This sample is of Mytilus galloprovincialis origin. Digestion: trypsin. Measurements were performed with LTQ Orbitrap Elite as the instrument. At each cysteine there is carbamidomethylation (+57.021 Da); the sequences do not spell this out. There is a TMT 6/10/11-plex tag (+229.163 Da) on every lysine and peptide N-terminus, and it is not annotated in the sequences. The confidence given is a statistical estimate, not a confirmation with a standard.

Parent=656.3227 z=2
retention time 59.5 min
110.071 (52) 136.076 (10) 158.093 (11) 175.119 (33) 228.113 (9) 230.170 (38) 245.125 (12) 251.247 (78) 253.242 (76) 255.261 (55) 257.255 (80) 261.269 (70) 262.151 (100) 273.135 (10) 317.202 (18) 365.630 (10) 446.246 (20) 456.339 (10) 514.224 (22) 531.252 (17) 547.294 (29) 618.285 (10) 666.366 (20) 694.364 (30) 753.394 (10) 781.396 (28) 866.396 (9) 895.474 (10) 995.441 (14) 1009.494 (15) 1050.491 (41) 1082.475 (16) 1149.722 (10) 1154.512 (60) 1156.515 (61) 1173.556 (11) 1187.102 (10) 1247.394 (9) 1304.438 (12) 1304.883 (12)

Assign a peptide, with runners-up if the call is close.
SETFSPGDSR
Chance of being right: 99%

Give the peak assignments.
158.093 (y(1)-NH3); 175.119 (y(1)); 230.170 (intact tag); 245.125 (y(2)-NH3); 262.151 (y(2)); 317.202 (b(1)); 446.246 (b(2)); 514.224 (y(5)-NH3); 531.252 (y(5)); 547.294 (b(3)); 618.285 (y(6)); 666.366 (a(4)); 694.364 (b(4)); 753.394 (a(5)); 781.396 (b(5)); 866.396 (y(8)); 995.441 (y(9)); 1050.491 (b(8))

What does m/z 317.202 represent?
Ion b(1) is the peak at m/z 317.202: the first residue (S), charge 1+.

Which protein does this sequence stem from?
non-specific serine/threonine protein kinase (MGAL_10B037086, A0A8B6CJ65), residues 516 to 525.

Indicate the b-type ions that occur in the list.
b1, b2, b3, b4, b5 and b8.